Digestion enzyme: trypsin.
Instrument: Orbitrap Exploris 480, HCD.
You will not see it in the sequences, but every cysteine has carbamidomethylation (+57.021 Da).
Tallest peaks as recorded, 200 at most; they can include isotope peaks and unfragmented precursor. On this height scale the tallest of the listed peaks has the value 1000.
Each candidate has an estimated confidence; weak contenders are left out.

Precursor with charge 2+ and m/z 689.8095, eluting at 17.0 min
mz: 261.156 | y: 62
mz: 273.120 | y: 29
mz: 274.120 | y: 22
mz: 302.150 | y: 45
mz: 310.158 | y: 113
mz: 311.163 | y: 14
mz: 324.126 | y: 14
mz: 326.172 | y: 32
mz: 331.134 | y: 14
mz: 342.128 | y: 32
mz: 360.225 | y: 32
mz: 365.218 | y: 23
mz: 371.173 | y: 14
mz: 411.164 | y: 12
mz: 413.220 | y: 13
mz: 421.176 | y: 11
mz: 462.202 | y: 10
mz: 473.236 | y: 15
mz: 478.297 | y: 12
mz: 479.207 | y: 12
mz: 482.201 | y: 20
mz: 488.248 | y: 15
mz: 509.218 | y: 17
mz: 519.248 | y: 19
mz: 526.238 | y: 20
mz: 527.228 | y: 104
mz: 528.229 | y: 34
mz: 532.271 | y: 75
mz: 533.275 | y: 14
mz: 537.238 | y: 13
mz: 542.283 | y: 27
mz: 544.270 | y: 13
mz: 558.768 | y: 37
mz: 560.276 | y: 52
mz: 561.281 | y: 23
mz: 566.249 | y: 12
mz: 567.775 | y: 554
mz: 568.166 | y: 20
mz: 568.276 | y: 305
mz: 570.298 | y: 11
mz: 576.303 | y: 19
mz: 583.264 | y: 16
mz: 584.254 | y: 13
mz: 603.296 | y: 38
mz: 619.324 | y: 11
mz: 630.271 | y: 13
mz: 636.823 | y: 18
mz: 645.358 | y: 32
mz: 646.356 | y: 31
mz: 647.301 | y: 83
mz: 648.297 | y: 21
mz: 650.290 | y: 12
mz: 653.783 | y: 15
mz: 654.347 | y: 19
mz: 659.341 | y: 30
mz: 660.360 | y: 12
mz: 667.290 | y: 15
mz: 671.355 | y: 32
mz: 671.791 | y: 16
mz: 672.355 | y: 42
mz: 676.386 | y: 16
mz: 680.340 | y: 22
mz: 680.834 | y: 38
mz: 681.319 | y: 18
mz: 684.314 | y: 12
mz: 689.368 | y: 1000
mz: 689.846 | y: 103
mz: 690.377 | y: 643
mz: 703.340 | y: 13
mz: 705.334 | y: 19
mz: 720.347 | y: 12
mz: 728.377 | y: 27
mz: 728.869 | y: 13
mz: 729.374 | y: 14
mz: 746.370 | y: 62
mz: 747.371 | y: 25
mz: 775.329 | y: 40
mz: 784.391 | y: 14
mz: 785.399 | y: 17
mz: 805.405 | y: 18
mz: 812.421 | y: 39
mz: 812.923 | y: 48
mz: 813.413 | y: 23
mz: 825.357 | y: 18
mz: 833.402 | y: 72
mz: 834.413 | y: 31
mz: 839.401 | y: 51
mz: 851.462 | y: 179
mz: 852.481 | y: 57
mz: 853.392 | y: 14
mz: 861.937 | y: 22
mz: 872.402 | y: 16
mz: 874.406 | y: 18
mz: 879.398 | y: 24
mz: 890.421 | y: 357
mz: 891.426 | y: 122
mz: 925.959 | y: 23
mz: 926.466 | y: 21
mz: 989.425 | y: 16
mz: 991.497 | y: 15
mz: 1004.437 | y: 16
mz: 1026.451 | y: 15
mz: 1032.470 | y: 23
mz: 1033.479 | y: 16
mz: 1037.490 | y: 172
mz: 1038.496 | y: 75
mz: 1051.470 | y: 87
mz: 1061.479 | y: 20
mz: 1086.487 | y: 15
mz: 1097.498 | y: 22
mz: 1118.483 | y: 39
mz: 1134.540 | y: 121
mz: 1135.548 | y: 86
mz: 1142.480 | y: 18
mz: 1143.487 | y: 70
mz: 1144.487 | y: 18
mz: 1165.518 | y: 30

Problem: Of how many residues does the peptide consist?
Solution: It contains 13 residues.

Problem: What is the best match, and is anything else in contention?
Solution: DEPFGSVDGDVNK
Assignment confidence: 99%

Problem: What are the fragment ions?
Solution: 261.156 [y2]; 360.225 [y3]; 532.271 [y5]; 647.301 [y6]; 746.370 [y7]; 833.402 [y8]; 890.421 [y9]; 1037.490 [y10]; 519.248 [y10^2+]; 1134.540 [y11]; 567.775 [y11^2+]; 342.128 [b3]; 630.271 [y6-NH3]; 872.402 [y9-H2O]; 558.768 [y11-H2O^2+]; 302.150 [PFG internal]; 488.248 [PFGSV internal]; 533.275 [y5 isotope]; 568.276 [y11^2+ isotope]; 747.371 [y7 isotope]; 834.413 [y8 isotope]; 891.426 [y9 isotope]; 1038.496 [y10 isotope]; 1135.548 [y11 isotope]

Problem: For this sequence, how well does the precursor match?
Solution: Theoretical m/z = 689.8097, thus error = -0.3 ppm.

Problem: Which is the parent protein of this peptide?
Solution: TonB-dependent transporter Oar (oar, P38370), residues 1027 to 1039 (other genes whose proteins hold it: 2).

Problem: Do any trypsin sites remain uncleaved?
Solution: None present.